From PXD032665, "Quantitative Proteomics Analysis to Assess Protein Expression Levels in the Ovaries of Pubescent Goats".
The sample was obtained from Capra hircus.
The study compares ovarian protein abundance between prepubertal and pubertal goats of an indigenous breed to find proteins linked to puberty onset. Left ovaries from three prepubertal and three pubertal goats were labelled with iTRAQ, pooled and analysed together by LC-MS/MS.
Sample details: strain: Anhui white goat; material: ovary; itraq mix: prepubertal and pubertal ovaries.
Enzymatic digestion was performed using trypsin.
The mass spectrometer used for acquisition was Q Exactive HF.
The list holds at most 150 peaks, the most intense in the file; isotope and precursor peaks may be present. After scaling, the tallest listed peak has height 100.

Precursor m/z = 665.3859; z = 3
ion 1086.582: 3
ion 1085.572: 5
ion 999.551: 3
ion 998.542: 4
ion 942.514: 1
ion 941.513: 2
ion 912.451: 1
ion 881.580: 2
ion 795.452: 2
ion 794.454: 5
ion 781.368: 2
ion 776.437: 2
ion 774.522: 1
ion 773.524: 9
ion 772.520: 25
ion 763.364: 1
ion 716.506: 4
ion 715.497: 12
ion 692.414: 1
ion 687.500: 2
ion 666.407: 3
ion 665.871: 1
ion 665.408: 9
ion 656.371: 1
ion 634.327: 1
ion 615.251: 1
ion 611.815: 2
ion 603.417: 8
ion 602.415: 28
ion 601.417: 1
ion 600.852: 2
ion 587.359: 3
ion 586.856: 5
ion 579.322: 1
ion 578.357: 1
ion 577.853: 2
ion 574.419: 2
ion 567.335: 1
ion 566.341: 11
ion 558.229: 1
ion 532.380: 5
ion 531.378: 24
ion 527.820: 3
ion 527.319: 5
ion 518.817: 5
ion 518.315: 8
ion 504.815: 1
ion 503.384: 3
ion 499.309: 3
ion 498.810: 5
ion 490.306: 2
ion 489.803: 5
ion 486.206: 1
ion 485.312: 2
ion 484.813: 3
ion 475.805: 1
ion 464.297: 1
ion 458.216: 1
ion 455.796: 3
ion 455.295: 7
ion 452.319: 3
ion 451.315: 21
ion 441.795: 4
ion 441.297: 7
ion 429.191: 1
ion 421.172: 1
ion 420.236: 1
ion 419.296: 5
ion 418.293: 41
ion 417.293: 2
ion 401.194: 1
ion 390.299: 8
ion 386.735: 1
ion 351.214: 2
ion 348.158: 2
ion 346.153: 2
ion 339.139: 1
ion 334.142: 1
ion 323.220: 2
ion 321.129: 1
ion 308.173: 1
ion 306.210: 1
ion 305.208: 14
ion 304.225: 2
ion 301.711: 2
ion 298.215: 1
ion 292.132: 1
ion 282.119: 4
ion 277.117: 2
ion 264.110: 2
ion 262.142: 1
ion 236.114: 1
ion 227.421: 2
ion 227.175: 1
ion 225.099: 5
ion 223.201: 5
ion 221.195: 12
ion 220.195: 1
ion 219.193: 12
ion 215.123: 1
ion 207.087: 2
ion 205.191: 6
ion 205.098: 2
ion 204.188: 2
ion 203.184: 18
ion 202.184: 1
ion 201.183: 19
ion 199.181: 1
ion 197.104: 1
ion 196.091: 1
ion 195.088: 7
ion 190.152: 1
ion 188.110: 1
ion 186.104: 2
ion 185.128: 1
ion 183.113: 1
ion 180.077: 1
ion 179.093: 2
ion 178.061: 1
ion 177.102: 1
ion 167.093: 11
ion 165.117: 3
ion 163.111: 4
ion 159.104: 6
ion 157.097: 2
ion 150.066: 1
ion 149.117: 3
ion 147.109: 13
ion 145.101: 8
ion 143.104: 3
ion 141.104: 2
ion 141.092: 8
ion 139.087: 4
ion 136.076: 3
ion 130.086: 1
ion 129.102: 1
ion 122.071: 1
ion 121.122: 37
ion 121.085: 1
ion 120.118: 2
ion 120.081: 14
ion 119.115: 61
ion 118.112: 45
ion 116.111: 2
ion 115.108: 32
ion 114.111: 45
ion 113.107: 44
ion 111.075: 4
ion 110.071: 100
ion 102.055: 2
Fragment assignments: 451.315 (y1 +K(+304.21)); 566.341 (y2 +D); 794.454 (y4 +EV); 941.513 (y5 +F); 998.542 (y6 +G); 1085.572 (y7 +S); 611.815 (y8 2+ +H); 418.293 (b1 +(+304.21)-I); 531.378 (b2 +I); 602.415 (b3 +A); 715.497 (b4 +L); 772.520 (b5 +G); 455.295 (b6 2+ +H); 498.810 (b7 2+ +S); 527.319 (b8 2+ +G); 600.852 (b9 2+ +F); 776.437 (y4-H2O); 489.803 (b7-H2O 2+); 518.315 (b8-H2O 2+); 656.371 (b10-H2O 2+); 390.299 (a1); 503.384 (a2); 574.419 (a3); 687.500 (a4); 167.093 (internal-GH-CO); 177.102 (internal-GF-CO); 185.128 (internal-IA); 195.088 (internal-GH); 205.098 (internal-GF); 207.087 (internal-HS-H2O); 225.099 (internal-HS); 264.110 (internal-GHS-H2O); 277.117 (internal-FE); 282.119 (internal-GHS); 339.139 (internal-GHSG); 421.172 (internal-SGFE); 102.055 (immonium E); 110.071 (immonium H); 305.208 (cleaved tag); 113.107 (reporter); 114.111 (reporter); 115.108 (reporter); 116.111 (reporter); 118.112 (reporter); 119.115 (reporter); 120.118 (reporter); 121.122 (reporter); 111.075 (immonium H isotope); 196.091 (internal-GH isotope); 306.210 (cleaved tag isotope); 419.296 (b1 isotope); 452.319 (y1 isotope); 455.796 (b6 2+ isotope); 490.306 (b7-H2O 2+ isotope); 499.309 (b7 2+ isotope); 518.817 (b8-H2O 2+ isotope); 527.820 (b8 2+ isotope); 532.380 (b2 isotope); 603.417 (b3 isotope); 716.506 (b4 isotope); 773.524 (b5 isotope); 774.522 (b5 2nd isotope); 795.452 (y4 isotope); 942.514 (y5 isotope); 999.551 (y6 isotope); 1086.582 (y7 isotope)
Leading candidate: (+304.21)-IIALGHSGFEVDK(+304.21), probability 99%
PTMs: an iTRAQ 8-plex tag on the N-terminus and an iTRAQ 8-plex tag on K13
Residues the ladder does not order: E10-V11